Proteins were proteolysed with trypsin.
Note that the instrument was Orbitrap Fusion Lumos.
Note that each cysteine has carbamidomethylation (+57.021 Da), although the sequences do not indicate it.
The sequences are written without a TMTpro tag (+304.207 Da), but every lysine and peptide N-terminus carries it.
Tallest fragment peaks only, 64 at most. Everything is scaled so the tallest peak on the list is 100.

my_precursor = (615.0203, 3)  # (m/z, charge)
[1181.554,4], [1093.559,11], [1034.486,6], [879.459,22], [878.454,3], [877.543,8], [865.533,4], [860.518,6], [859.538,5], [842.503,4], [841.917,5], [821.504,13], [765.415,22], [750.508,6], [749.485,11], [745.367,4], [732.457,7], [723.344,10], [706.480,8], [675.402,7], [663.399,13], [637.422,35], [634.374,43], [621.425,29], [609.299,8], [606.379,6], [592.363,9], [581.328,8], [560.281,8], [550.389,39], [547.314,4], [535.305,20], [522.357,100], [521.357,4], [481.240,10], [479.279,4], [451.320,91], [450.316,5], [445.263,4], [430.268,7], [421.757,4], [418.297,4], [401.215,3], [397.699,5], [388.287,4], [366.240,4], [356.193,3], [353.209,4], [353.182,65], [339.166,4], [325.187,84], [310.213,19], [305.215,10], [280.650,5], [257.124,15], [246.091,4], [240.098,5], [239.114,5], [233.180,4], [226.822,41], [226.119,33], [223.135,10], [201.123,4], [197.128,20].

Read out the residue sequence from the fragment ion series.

Charge 3+ and m/z 615.0203 put the neutral mass of the precursor at 1842.039 Da.

y fragments, read from the C-terminus, starting with one water and one proton (19.018):
y1 451.320: +432.302 = K(+304.21)
y2 550.389: +99.069 = V
y3 637.422: +87.033 = S
y4 750.508: +113.086 = L/I
y5 865.533: +115.025 = D
Step from the last y ion to MH+: 977.51 = a stretch that the mass alone does not identify

b ions: N-terminus first, starting mass one proton (1.007):
b2 535.305: +534.298 = a gap that fits E + T, or M + V, after taking off the terminal +304.21 (order open)
b3 634.374: +99.069 = V
b4 765.415: +131.041 = M
b5 879.459: +114.044 = N
b7 1093.559: +214.100 = a gap that fits D + V (order open)

The complement of y 865.533 lies 99.06 from b 879.459: V

Together the steps give [534.298 Da]VMNVDLSVK, with each open stretch written as its mass. Each L may be isoleucine.

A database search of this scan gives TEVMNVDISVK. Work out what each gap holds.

534.298 = [TMTpro]-TE (calculated 534.297)
Total: 1842.042 Da calculated, 1842.039 Da from the precursor.

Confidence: very strong
Fragment assignments: 305.215 is whole tag, 310.213 is y3-H2O++, 451.320 is y1, 535.305 is b2, 550.389 is y2, 606.379 is a3, 634.374 is b3, 637.422 is y3, 750.508 is y4, 765.415 is b4, 865.533 is y5, 879.459 is b5, 1093.559 is b7